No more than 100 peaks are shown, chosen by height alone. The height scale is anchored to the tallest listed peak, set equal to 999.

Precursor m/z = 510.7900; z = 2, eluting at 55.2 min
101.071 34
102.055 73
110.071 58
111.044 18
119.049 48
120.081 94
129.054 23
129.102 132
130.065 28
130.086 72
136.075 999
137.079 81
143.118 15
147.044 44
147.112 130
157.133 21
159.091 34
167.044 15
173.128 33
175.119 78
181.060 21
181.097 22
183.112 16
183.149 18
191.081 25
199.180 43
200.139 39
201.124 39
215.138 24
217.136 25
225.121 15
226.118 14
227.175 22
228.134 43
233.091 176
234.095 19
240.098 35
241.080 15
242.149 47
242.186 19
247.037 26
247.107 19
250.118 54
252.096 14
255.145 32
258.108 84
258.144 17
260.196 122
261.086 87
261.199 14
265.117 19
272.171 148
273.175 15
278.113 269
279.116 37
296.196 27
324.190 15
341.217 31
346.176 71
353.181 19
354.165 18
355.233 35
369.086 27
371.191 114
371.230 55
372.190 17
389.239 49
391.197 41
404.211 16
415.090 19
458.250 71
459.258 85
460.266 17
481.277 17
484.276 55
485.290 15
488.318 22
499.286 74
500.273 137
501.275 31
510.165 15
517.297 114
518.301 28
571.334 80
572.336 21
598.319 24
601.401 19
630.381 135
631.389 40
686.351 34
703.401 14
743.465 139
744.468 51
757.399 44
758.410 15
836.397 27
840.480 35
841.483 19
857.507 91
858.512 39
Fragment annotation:
147.112 → y1
260.196 → y2
389.239 → y3
517.297 → y4
630.381 → y5
743.465 → y6
857.507 → y7
278.113 → b2
391.197 → b3
129.102 → y1-H2O
130.086 → y1-NH3
242.186 → y2-H2O
371.230 → y3-H2O
499.286 → y4-H2O
500.273 → y4-NH3
840.480 → y7-NH3
261.086 → b2-NH3
250.118 → a2
199.180 → int. LI-CO
200.139 → int. NL-CO
227.175 → int. LI
228.134 → int. NL
240.098 → int. QE-H2O
242.149 → int. IQ
258.108 → int. QE
341.217 → int. NLI
353.181 → int. IQE-H2O
355.233 → int. LIQ
371.191 → int. IQE
484.276 → int. LIQE
101.071 → imm. Q
102.055 → imm. E
136.075 → imm. Y
137.079 → imm. Y iso1
261.199 → y2 iso1
279.116 → b2 iso1
501.275 → y4-NH3 iso1
518.301 → y4 iso1
631.389 → y5 iso1
744.468 → y6 iso1
841.483 → y7-NH3 iso1
858.512 → y7 iso1
Possible identities:
1. YNLIQELK (0.99)
Formula: C47H77N11O14; Share of listed intensity explained: 66%; Bonds covered: 7 of 7; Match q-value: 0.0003; Protein match: Kinesin-like kinetochore motor protein CENP-meta (cmet, Q9NCG0); Species: Drosophila melanogaster; Precursor neutral mass: 1019.565 Da; Residues whose order the peaks leave open: none

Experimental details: The sample was taken from Drosophila melanogaster. Enzyme: trypsin. Measured on Q Exactive (HCD).